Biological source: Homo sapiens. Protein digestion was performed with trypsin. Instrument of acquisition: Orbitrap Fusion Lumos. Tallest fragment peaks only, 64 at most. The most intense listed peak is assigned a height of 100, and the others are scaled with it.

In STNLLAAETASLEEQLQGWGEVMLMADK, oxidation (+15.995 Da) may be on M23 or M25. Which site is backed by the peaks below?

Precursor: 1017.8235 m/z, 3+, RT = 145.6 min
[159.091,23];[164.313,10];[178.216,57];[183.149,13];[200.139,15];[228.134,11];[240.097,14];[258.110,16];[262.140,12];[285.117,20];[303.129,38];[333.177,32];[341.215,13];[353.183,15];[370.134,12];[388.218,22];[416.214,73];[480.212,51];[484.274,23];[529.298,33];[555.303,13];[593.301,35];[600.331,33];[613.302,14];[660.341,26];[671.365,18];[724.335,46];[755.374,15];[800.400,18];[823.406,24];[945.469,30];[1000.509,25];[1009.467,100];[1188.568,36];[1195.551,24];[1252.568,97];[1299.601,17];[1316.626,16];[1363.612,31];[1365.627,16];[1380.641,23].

site: M25 | peptide: STNLLAAETASLEEQLQGWGEVMLM[+15.9949]ADK. Judged by y4 at 480.212 and y5 at 593.301, the fit is to M25 and not to M23.

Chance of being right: 99%
Peak labels: {"y9": 1009.467, "y11": 1252.568, "b4": 416.214, "y4": 480.212, "y6": 724.335, "b3": 303.129, "y11-CH4SO": 1188.568, "y5": 593.301, "b6": 600.331, "b5": 529.298, "y3": 333.177, "y12-NH3": 1363.612, "y9-CH4SO": 945.469, "y6-CH4SO": 660.341, "y7": 823.406, "y10": 1195.551, "imm(W)": 159.091, "y12": 1380.641, "a4": 388.218, "b3-H2O": 285.117, "b7": 671.365, "int EQ": 258.110, "y12-CH4SO": 1316.626, "int NL-CO": 200.139, "int EQ-H2O": 240.097, "y2": 262.140, "int NL": 228.134}